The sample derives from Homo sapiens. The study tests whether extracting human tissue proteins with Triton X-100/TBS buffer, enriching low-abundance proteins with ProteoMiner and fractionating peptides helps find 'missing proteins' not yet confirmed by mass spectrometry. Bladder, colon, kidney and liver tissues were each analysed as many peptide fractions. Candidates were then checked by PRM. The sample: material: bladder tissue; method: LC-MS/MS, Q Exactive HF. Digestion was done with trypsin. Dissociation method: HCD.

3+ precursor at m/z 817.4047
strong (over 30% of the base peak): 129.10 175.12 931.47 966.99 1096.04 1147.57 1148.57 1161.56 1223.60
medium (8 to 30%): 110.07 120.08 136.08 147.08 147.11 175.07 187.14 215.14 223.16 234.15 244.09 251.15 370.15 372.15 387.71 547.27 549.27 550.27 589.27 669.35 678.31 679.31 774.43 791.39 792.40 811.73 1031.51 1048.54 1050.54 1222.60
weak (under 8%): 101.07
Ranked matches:
1) KMQ[+0.9840]EAPESATVIFAGDTNLRDR [probable, 90%]
Molecular formula: C103H168N30O37S
Theoretical neutral mass: 2449.1907 Da
Bonds covered: 7 of 21
Protein: Tyrosyl-DNA phosphodiesterase 2 (TDP2, O95551)
Protein positions: 247-268
Organism: Homo sapiens
Explained peaks: immonium F = 120.08, y1 = 175.12, AGD internal = 244.09, y6++ = 387.71, b5 = 589.27, y6 = 774.43, precursor-NH3+++ = 811.73, y17++ = 931.47, y18++ = 966.99, y19++ = 1031.51, y20++ = 1096.04, y21++ = 1161.56